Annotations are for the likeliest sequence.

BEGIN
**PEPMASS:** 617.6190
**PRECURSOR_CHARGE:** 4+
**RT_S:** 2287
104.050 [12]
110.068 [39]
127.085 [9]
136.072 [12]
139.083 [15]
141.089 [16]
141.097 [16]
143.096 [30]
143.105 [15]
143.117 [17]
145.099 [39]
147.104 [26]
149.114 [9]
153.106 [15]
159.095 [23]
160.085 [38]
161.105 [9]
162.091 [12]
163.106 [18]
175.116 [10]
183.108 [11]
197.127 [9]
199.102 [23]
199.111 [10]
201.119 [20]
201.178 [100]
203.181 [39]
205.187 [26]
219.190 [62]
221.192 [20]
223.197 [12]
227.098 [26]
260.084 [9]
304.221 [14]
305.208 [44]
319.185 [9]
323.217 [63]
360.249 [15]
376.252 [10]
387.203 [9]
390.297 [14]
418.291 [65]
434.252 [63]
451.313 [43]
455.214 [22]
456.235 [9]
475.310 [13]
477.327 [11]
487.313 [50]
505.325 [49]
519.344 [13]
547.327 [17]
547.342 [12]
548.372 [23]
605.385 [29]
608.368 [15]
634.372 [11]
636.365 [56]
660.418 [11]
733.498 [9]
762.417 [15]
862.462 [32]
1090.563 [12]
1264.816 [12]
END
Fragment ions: 451.313 = y(1)+; 548.372 = y(2)+; 605.385 = y(3)+; 519.344 = y(4)++; 1264.816 = y(6)+; 418.291 = b(1)+; 505.325 = b(2)+; 636.365 = b(3)+; 862.462 = b(5)+; 1090.563 = b(7)+; 487.313 = b(2)-H2O+; 390.297 = a(1)+; 477.327 = a(2)+; 608.368 = a(3)+; 104.050 = Imm-M; 305.208 = tag ion
Proposed sequence: [+304.2054]-ISMPEIDLNLK[+304.2054]GPK[+304.2054] - confident, 99%
Modifications: an iTRAQ 8-plex tag on the N-terminus, an iTRAQ 8-plex tag on K11 and an iTRAQ 8-plex tag on K14 | Formula: C90[13C]21H191N26[15N]3O30S | Precursor error: -7.2 ppm | Matched intensity: 32% | Backbone bonds with an ion: 10 of 13 | Precursor neutral mass: 2466.447 Da | Order not fixed by the main ion series: P4-E5, I6-D7, N9-L10

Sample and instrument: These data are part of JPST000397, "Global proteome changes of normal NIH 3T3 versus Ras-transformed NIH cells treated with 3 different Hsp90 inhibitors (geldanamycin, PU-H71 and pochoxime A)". organism=Mus musculus. Conditions of this sample: material: cultured fibroblast cells; time: 24 h treatment; medium: DMEM with 10% fetal bovine serum; mixed in run: normal NIH-3T3 and Ras-transformed NIH-3T3 cells treated with vehicle (DMSO), geldanamycin, PU-H71 or pochoxime A. The enzyme used for digestion was trypsin. Mass spectrometer: TripleTOF 5600.